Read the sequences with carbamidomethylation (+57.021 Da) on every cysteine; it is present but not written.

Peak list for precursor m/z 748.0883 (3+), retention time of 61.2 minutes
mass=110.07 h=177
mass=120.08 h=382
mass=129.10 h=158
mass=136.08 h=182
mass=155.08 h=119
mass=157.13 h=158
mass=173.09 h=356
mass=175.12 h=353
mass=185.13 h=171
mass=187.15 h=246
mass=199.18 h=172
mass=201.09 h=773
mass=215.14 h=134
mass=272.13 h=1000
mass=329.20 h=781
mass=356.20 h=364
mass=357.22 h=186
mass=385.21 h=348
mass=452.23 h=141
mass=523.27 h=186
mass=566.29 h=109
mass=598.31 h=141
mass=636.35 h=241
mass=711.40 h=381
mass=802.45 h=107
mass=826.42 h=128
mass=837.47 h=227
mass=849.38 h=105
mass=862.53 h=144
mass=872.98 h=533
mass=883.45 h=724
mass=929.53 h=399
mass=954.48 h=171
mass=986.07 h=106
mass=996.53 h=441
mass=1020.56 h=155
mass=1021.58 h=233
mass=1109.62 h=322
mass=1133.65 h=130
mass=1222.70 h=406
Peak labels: 175.12 y(1), 598.31 y(5), 711.40 y(6), 356.20 y(6)++, 826.42 y(7), 883.45 y(8), 996.53 y(9), 1109.62 y(10), 1222.70 y(11), 837.47 y(16)++, 872.98 y(17)++, 929.53 y(18)++, 986.07 y(19)++, 1021.58 y(20)++, 201.09 b(2), 272.13 b(3), 385.21 b(4), 1020.56 b(11), 1133.65 b(12), 173.09 a(2), 357.22 a(4), 157.13 int(AL-CO), 185.13 int(AL), 110.07 Imm-H
Peptide call: AEALLAAGSHVIILGDLNTAHR
Certainty: 99%
Not ruled out: nothing close
Modified residues: none
Formula: C98H164N30O30
Calculated mass: 2241.2230 Da
Mass error: +9.0 ppm
Bond coverage: 13 of 21
Source protein: DNA-(apurinic or apyrimidinic site) endonuclease 2 (APEX2, Q9UBZ4)
Organism: Homo sapiens

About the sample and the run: The sample was prepared from Homo sapiens. The digestion used trypsin. Fragmented by HCD.